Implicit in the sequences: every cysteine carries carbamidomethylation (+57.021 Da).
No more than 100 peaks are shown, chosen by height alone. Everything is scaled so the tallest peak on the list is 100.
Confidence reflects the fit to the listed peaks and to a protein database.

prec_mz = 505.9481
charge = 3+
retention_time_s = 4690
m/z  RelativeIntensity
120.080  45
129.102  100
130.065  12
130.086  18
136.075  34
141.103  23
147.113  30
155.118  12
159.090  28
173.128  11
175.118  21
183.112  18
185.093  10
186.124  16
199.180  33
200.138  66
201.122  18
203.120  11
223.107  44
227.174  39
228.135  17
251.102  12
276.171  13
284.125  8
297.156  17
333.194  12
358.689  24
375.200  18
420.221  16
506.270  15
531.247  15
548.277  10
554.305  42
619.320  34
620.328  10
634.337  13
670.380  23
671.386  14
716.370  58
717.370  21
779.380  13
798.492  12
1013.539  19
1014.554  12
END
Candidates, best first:
* NLFKPSLPAQSWK (99%)
Modified residues: none; Formula: C72H110N18O18; Theoretical neutral mass: 1514.8245 Da; Backbone bonds with an ion: 9 of 12; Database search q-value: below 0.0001; Source protein: GDH/6PGL endoplasmic bifunctional protein (H6pd, A6IUC4); Protein's organism: Rattus norvegicus; Precursor neutral mass: 1514.822 Da; Residues the ladder does not order: N1-L2, P5-L7
Assigned peaks: 120.080 [Imm-F] | 129.102 [y1-H2O] | 130.086 [y1-NH3] | 147.113 [y1] | 159.090 [Imm-W] | 173.128 [int. SL-CO] | 183.112 [int. SL-H2O] | 185.093 [int. PS] | 200.138 [a2] | 201.122 [int. SL] | 228.135 [b2] | 276.171 [int. FK] | 297.156 [int. PAQ] | 333.194 [y2] | 358.689 [y6(2+)] | 375.200 [b3] | 420.221 [y3] | 531.247 [y4-NH3] | 548.277 [y4] | 619.320 [y5] | 620.328 [y5 13C] | 716.370 [y6] | 717.370 [y6 13C] | 1013.539 [y9]

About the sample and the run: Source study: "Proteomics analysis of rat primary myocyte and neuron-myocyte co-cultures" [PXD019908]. Sampled organism(s): Rattus norvegicus. Digestion of the proteins employed trypsin. The data come from Q Exactive.